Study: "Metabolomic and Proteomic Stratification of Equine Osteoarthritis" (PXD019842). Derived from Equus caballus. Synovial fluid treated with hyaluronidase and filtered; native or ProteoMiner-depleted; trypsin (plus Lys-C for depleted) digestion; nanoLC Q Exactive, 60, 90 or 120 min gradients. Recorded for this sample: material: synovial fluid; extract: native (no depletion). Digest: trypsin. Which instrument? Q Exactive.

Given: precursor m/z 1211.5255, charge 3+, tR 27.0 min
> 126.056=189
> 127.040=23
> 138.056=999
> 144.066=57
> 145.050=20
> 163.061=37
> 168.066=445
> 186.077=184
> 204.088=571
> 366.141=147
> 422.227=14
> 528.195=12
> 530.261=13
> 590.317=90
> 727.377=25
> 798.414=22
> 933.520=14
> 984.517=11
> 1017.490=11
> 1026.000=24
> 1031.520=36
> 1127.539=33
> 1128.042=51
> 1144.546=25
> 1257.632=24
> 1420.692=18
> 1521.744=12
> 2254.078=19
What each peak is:
  138.056 HexNAc fragment
  144.066 HexNAc fragment
  168.066 HexNAc-2H2O
  186.077 HexNAc-H2O
  204.088 HexNAc
  366.141 HexHexNAc
  422.227 y4
  528.195 Hex2HexNAc
  530.261 b5
  590.317 y6
  727.377 y7
  798.414 y8
  984.517 y10
  1026.000 Y0^2
  1127.539 Y1^2
  1128.042 Y1^2+i
  1144.546 y11
  1257.632 y12
  1420.692 y13
  1521.744 y14
  2254.078 Y1
Leading candidate: SSLN(+1581.56)QTYIC(+57.02)SVAHPASSTK, highly likely, 90%
Modified residues: an N-glycan of composition HexNAc3Hex6 on N4 and carbamidomethylation on C9
Formula: C146H238N28O76S
Intensity explained: 89%
Bond coverage: 9 of 18
From protein: Immunoglobulin heavy constant mu (IGHM, H9GZQ9)
Position in protein: 203-221
Taxon: Equus caballus